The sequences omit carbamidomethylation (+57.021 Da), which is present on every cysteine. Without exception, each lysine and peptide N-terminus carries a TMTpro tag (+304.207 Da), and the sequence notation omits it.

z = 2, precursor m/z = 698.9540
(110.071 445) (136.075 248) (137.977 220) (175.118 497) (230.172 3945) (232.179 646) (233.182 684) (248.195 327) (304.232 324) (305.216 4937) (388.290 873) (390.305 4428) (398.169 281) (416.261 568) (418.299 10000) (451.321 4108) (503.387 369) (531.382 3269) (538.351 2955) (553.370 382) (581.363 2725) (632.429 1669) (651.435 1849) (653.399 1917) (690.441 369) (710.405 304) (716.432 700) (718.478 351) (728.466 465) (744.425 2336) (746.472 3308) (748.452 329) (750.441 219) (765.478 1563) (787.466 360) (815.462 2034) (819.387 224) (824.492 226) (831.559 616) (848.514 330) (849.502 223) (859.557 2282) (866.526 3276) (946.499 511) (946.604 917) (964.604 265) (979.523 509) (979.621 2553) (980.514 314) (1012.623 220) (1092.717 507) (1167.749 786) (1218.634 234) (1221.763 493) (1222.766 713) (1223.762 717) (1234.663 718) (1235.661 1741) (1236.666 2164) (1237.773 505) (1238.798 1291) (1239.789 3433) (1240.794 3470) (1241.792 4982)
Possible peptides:
#1 IITNLSK, 95%
Mods: only the fixed ones
Chemical formula: C51[13C]14H115N11[15N]4O17
Calculated mass: 1395.8946 Da
Precursor mass error: -0.9 ppm
Matched intensity: 50%
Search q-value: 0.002
Neutral mass: 1395.893 Da
Order taken from the database: none
Peak annotations:
(110.071 445)(?) (136.075 248)(?) (137.977 220)(?) (175.118 497)(?) (230.172 3945)(?) (232.179 646)(?) (233.182 684)(?) (248.195 327)(?) (304.232 324)(?) (305.216 4937)(cleaved tag) (388.290 873)(?) (390.305 4428)(a1+) (398.169 281)(?) (416.261 568)(?) (418.299 10000)(b1+) (451.321 4108)(y1+) (503.387 369)(a2+) (531.382 3269)(b2+) (538.351 2955)(y2+) (553.370 382)(?) (581.363 2725)(?) (632.429 1669)(b3+) (651.435 1849)(y3+) (653.399 1917)(?) (690.441 369)(prec-NH3++) (710.405 304)(?) (716.432 700)(?) (718.478 351)(a4+) (728.466 465)(b4-H2O+) (744.425 2336)(?) (746.472 3308)(b4+) (748.452 329)(y4-NH3+) (750.441 219)(?) (765.478 1563)(y4+) (787.466 360)(?) (815.462 2034)(?) (819.387 224)(?) (824.492 226)(?) (831.559 616)(a5+) (848.514 330)(y5-H2O+) (849.502 223)(y5-NH3+) (859.557 2282)(b5+) (866.526 3276)(y5+) (946.499 511)(?) (946.604 917)(?) (964.604 265)(?) (979.523 509)(?) (979.621 2553)(?) (980.514 314)(?) (1012.623 220)(?) (1092.717 507)(?) (1167.749 786)(?) (1218.634 234)(?) (1221.763 493)(?) (1222.766 713)(?) (1223.762 717)(?) (1234.663 718)(?) (1235.661 1741)(?) (1236.666 2164)(?) (1237.773 505)(?) (1238.798 1291)(?) (1239.789 3433)(?) (1240.794 3470)(?) (1241.792 4982)(?)

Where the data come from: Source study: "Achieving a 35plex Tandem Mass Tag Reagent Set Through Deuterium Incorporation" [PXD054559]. The sample derives from Homo sapiens. The sample: material: cells. Digestion was done with trypsin. Frag. method: HCD.